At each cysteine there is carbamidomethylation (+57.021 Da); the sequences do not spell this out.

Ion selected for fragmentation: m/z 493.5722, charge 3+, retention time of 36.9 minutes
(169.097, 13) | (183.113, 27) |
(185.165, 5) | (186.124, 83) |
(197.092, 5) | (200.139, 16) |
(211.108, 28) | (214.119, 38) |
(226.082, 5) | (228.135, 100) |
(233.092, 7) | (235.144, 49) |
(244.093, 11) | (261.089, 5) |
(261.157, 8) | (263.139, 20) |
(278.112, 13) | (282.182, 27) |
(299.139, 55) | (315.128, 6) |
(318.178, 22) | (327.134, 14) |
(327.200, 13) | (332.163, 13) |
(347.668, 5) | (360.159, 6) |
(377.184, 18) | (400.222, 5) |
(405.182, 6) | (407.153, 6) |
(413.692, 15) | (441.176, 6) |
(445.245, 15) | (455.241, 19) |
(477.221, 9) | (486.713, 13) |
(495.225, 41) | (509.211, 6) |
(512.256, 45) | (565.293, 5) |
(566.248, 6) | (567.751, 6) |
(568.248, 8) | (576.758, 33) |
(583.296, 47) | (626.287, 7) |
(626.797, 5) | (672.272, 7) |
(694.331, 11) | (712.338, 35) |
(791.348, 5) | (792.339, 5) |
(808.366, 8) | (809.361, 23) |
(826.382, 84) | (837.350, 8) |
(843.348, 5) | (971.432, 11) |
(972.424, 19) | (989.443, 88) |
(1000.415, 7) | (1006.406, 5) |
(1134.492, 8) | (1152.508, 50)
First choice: INVYYNEAGHGNK (99%)
Mods: none; Formula: C65H95N19O21; Calculated monoisotopic mass: 1477.6950 Da; Explained intensity: 84%; Cleavages seen: 10 of 12; Protein: Tubulin beta chain (RvY_13916-1, A0A1D1VPK2); Observed mass: 1477.695 Da
Fragment matches: 228.135: b2; 989.443: y9; 826.382: y8; 186.124: internal NV-CO; 299.139: internal YY-CO; 1152.508: y10; 235.144: internal VY-CO; 583.296: y6; 512.256: y5; 495.225: y9++; 214.119: internal NV; 712.338: y7; 576.758: y10++; 211.108: b2-NH3; 809.361: y8-NH3; 318.178: y3; 263.139: internal VY; 972.424: y9-NH3; 455.241: y4; 377.184: internal NVY; 200.139: a2; 413.692: y8++; 327.134: internal YY; 278.112: internal YN; 486.713: y9-NH3++; 327.200: b3; 694.331: y7-H2O; 971.432: y9-H2O; 244.093: internal NE; 568.248: y10-NH3++; 261.157: y2; 808.366: y8-H2O; 1134.492: y10-H2O; 626.287: y11++; 315.128: internal NEA; 567.751: y10-H2O++; 405.182: y8-NH3++; 441.176: internal YYN; 407.153: internal YNE; 347.668: y7-H2O++; 226.082: internal NE-H2O

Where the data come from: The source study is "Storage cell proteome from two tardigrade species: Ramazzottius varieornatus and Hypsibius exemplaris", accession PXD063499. Species listed for the study: Ramazzottius varieornatus and Hypsibius exemplaris. Recorded for this sample: material: storage cells; treatment: starved 48 h. Proteolysis was carried out with trypsin. The measurements used Orbitrap Exploris 480 as the mass spectrometer and HCD for fragmentation.